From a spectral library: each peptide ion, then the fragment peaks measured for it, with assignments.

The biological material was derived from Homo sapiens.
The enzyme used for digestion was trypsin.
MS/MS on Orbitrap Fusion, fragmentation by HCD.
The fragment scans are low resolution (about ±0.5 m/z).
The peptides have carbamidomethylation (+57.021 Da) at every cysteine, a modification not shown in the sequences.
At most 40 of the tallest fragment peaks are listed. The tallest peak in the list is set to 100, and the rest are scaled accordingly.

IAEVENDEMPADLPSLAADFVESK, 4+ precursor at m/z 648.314
-----
120.1/87 (immonium F)
136.1/43
185.1/39 (b(2))
201.1/27
234.2/22 (y(2))
284.1/100
363.2/26 (y(3))
369.3/48
397.2/42
398.2/26
413.2/23 (b(4))
457.3/33
474.9/23
542.0/26
558.7/23
563.3/25
566.9/46
582.5/51 (y(11)²⁺)
595.0/22
597.0/29
601.2/35
609.4/29 (y(5))
610.3/30
613.0/56
631.0/47
639.5/32
724.4/41 (y(6))
725.2/24 (y(6) iso1)
771.5/34 (b(7))
780.6/35 (y(15)²⁺)
795.4/45 (y(7))
796.4/28 (y(7) iso1)
866.5/57 (y(8))
867.5/32 (y(8) iso1)
900.4/54 (b(8))
901.4/24 (b(8) iso1)
913.6/44
1060.5/28
1163.7/69 (y(11))
1164.6/51 (y(11) iso1)
-----
How sure: 99%